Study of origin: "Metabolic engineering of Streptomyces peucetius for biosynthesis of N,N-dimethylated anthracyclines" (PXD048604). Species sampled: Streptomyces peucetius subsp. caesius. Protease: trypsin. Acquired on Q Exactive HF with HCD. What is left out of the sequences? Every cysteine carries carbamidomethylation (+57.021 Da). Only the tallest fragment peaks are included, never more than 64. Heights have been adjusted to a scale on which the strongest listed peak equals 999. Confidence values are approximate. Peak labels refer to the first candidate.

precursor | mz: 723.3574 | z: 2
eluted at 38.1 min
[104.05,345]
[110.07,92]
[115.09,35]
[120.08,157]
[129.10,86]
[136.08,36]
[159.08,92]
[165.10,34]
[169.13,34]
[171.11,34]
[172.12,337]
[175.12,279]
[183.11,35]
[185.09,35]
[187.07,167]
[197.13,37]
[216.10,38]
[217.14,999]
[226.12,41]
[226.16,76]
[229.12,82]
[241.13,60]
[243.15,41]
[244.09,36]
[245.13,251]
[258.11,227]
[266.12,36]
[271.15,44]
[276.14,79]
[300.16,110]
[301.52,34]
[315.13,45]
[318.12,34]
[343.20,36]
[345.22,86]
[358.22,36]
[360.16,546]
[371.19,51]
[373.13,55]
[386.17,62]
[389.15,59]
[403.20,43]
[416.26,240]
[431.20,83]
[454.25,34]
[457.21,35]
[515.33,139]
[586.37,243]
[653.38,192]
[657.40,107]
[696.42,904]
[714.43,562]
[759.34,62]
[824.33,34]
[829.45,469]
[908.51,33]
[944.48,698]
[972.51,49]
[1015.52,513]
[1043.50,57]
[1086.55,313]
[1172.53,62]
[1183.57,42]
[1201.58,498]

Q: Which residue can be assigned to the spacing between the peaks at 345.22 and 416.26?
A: The gap is 71.04, which matches alanine (A), residue mass 71.04.

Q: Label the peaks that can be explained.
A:
a2	217.14
y10	944.48
y8	714.43
b3	360.16
y11	1015.52
y13	1201.58
y9	829.45
imm M	104.05
y12	1086.55
y1	175.12
b2	245.13
y6	586.37
y4	416.26
int. DAA	258.11
int. DA	187.07
y5	515.33
int. LDA	300.16
y7	657.40
int. DA-CO	159.08
y3	345.22
b4	431.20
int. LD	229.12
b13	1172.53
int. DAAD	373.13
int. LDAA	371.19
int. DGAA	315.13
a4	403.20
y13-H2O	1183.57
int. DGA	244.09
int. AV	171.11

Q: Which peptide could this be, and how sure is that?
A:
1. MLDAADDGAAVAAVR (secure)

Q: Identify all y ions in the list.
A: y1, y3, y4, y5, y6, y7, y8, y9, y10, y11, y12 and y13.

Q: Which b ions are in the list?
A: b2, b3, b4 and b13.

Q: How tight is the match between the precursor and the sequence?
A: A theoretical m/z of 723.3563 puts the error at +1.5 ppm.